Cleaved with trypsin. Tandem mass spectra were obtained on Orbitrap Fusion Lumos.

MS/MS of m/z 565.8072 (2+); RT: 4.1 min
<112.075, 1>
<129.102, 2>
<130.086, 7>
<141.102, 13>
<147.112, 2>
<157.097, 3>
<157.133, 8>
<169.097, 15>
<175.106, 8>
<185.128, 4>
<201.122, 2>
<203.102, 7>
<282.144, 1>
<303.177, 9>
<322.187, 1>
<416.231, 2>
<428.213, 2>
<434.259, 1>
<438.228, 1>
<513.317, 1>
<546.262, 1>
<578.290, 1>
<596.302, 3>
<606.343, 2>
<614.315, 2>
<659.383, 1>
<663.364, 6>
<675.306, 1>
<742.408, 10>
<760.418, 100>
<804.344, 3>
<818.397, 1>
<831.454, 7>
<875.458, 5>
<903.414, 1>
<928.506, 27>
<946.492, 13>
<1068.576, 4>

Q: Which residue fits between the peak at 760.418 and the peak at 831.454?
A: Gap of 71.036 observed, consistent with residue mass 71.037 for alanine (A).

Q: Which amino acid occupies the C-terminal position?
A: Lysine (K)

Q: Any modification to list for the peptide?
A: No modifications to list.

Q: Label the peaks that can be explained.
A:
| m/z | ion |
|---|---|
| 129.102 | y1-H2O |
| 130.086 | y1-NH3 |
| 141.102 | int PA-CO |
| 147.112 | y1 |
| 169.097 | int PA |
| 175.106 | a2 |
| 203.102 | b2 |
| 282.144 | b3-H2O |
| 416.231 | y9^2 |
| 428.213 | int PGTAT |
| 434.259 | y4 |
| 606.343 | y6 |
| 663.364 | y7 |
| 742.408 | y8-H2O |
| 760.418 | y8 |
| 831.454 | y9 |
| 928.506 | y10 |

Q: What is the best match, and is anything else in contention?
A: TTPAPGTATSVK (99%)

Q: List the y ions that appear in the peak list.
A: y1, y4, y6, y7, y8, y9 and y10.

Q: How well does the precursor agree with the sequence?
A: Computed m/z 565.8062, giving +1.7 ppm error.

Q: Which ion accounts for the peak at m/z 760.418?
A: Ion y8 is the peak at m/z 760.418: the last 8 residues (PGTATSVK), charge 1+.

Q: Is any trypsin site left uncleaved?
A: Count: 0.